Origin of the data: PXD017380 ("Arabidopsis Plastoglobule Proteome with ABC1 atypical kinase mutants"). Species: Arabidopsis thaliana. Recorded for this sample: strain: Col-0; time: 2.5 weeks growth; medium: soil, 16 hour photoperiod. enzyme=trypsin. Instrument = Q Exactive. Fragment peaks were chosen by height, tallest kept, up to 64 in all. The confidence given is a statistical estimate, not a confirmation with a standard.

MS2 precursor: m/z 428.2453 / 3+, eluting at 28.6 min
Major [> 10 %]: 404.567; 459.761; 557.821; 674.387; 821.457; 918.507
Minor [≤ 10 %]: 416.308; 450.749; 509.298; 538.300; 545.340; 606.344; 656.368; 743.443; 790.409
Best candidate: APPVPFEEIRK
Confidence in the match: 99%
Explained intensity: 92%
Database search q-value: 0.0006
Measured neutral mass: 1281.714 Da
Stretches of unproven order: I9-K11
Peak annotations: 918.507 is y7, 459.761 is y7++, 821.457 is y6, 404.567 is y10+++, 674.387 is y5, 557.821 is y9++, 545.340 is y4, 606.344 is y10++, 416.308 is y3, 509.298 is y8++, 450.749 is y7-H2O++, 656.368 is y5-H2O